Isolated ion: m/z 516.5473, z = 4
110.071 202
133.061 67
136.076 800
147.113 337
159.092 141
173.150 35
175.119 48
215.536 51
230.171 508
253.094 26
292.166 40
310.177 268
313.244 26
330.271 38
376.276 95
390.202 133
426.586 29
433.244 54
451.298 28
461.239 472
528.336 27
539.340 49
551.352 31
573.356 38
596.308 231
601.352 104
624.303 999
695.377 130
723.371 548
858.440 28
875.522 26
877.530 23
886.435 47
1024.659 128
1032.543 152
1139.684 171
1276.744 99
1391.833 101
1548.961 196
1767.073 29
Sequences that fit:
  DQK(+229.16)WHDK(+229.16)QYK(+229.16), probability 85%
Formula: C86[13C]12H150N21[15N]3O24
Monoisotopic mass: 2062.1568 Da
Mass error: +1.6 ppm
Explained intensity: 36%
Cleavages seen: 6 of 9
Taxon: Homo sapiens
Ions assigned:
imm Y 136.076
cleaved tag 230.171
imm H 110.071
y5+ 1139.684
imm W 159.092
y4+ 1024.659
b3+ 601.352
y6+ 1276.744
y1+ 376.276
y2+ 539.340
a3+ 573.356

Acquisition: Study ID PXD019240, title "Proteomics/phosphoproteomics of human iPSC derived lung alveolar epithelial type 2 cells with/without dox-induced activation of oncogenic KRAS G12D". Organism of origin: Homo sapiens. The sample: strain: iPSC line with NKX2-1 GFP and SFTPC tdTomato reporters; material: iPSC-derived alveolar epithelial type 2 cells; genotype: doxycycline-inducible KRAS G12D in AAVS1; extract: whole proteome; tmt mix: doxycycline vs vehicle. Proteins were subjected to digestion with trypsin. The instrument in this experiment was Q Exactive HF-X. The peak lists were processed by MaxQuant, which moves fragments of known charge to their 1+ m/z.